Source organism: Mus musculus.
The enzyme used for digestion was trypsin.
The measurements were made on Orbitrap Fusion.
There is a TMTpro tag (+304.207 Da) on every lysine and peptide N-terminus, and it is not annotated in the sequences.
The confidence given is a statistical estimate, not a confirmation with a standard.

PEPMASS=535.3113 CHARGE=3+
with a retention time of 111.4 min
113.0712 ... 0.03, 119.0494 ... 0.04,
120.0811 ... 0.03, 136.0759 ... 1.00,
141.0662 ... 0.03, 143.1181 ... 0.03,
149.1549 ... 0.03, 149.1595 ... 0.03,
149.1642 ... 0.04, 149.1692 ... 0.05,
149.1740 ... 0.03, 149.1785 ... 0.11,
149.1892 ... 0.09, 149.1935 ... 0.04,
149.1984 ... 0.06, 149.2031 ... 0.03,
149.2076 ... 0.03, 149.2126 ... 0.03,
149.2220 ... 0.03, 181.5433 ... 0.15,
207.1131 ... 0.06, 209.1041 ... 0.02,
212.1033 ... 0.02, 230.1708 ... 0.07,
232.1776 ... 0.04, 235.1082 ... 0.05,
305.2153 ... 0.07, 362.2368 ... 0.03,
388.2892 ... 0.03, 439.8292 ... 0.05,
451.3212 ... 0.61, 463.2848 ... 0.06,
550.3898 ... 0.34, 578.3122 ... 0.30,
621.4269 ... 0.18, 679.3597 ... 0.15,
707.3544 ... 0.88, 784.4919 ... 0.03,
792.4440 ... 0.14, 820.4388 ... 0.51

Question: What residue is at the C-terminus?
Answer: It is lysine (K).

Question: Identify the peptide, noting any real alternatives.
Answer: GTDELYAVK, probability 0.99

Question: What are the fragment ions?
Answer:
- 136.0759: imm(Y)
- 207.1131: int(YA-CO)
- 235.1082: int(YA)
- 305.2153: cleaved tag
- 362.2368: b1
- 451.3212: y1
- 463.2848: b2
- 550.3898: y2
- 578.3122: b3
- 621.4269: y3
- 679.3597: a4
- 707.3544: b4
- 784.4919: y4
- 792.4440: a5
- 820.4388: b5

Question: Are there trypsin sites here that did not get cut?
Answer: Count: 0.

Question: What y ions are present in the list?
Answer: y1, y2, y3 and y4.

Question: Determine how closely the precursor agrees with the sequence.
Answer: The calculated m/z comes out at 535.3111, for an error of +0.4 ppm.